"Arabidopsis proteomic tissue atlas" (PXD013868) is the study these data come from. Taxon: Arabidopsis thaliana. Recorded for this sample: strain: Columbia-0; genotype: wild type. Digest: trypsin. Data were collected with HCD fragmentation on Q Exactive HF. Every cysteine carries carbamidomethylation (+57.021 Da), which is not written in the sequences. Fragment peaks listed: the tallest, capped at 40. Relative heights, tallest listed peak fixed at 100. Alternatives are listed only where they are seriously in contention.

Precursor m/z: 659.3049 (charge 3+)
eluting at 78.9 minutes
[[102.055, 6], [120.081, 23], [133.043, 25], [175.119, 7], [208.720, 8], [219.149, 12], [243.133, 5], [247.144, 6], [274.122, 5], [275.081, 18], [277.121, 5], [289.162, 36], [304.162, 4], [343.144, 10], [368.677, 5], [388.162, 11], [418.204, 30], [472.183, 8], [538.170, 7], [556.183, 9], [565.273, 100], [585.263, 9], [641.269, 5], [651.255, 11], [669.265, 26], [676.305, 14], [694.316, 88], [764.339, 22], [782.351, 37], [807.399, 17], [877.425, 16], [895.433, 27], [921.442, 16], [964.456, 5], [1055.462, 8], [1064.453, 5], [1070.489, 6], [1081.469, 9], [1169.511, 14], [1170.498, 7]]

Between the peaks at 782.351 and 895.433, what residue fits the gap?
The residue mass of leucine or isoleucine (L/I) is 113.084, which matches the gap of 113.082.

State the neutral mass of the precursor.
The value is 1974.893 Da, the product of (m/z − 1.00728) and 3.

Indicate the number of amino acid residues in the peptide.
Length: 16 residues.

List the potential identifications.
ECEHIIICNLEFEGGR
P(correct): 99%

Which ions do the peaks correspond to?
102.055,a1
120.081,imm. F
133.043,imm. C(cam)
175.119,y1
243.133,int LE
274.122,int IC
275.081,int CN
289.162,y3
388.162,int ICN
418.204,y4
538.170,b4-18
556.183,b4
565.273,y5
585.263,b9^2+
641.269,a5
651.255,b5-18
669.265,b5
676.305,y6-18
694.316,y6
764.339,b6-18
782.351,b6
807.399,y7
877.425,b7-18
895.433,b7
921.442,y8
1055.462,b8
1064.453,y9-17
1081.469,y9
1169.511,b9